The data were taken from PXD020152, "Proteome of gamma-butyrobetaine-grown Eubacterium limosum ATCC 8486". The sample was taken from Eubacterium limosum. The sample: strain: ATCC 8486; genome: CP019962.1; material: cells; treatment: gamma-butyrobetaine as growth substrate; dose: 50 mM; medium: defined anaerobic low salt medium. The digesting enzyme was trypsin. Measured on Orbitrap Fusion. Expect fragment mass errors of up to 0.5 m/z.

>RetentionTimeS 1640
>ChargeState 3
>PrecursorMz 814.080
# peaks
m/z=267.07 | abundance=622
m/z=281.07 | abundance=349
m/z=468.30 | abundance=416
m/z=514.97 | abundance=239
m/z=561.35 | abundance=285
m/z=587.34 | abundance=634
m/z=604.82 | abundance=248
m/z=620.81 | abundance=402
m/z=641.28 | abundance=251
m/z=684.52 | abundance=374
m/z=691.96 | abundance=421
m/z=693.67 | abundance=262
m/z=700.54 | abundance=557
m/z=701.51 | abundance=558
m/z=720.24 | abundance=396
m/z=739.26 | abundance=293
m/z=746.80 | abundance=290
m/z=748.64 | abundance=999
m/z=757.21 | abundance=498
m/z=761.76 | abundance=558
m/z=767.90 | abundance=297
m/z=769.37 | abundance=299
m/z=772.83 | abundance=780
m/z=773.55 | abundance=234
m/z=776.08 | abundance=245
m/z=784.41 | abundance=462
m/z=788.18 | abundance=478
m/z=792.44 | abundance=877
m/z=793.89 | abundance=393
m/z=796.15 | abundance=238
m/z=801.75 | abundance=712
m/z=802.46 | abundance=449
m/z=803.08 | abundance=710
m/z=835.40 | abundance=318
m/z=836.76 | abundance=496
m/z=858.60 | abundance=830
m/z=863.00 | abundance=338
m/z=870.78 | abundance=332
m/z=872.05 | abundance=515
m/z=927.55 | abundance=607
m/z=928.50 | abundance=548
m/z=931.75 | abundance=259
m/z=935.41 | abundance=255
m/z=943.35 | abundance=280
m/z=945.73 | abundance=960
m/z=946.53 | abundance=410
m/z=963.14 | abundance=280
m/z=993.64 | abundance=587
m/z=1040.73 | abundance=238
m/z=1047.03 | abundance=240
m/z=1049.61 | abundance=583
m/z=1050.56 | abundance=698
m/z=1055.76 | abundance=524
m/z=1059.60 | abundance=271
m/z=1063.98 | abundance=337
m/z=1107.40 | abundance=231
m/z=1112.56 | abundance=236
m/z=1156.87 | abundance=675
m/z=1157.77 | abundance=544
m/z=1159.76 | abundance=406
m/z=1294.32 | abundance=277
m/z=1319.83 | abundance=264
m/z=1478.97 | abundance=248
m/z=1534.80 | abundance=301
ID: KVDNPNTHGTGC[+57.0215]TLSSAIAANLAK
Conf.: firm
Protein's organism: Eubacterium limosum; Neutral mass: 2439.218 Da; Order not fixed by the main ion series: N4-T7, G9-G11, A20-N21, L22-K24
Ions assigned:
m/z 587.34: y6
m/z 700.54: y7
m/z 858.60: y9
m/z 945.73: y10
m/z 1159.76: y12
m/z 1319.83: y13
m/z 1534.80: y16
m/z 767.90: y16^2
m/z 836.76: y17^2
m/z 1049.61: y21^2
m/z 1107.40: y22^2
m/z 1156.87: y23^2
m/z 769.37: b7
m/z 561.35: b11^2
m/z 641.28: b12^2
m/z 691.96: b13^2
m/z 748.64: b14^2
m/z 835.40: b16^2
m/z 927.55: b18^2
m/z 963.14: b19^2
m/z 1055.76: b21^2
m/z 739.26: y15^2 or b14-H2O^2
m/z 1040.73: y11-H2O or y21-H2O^2
m/z 946.53: y10 M+1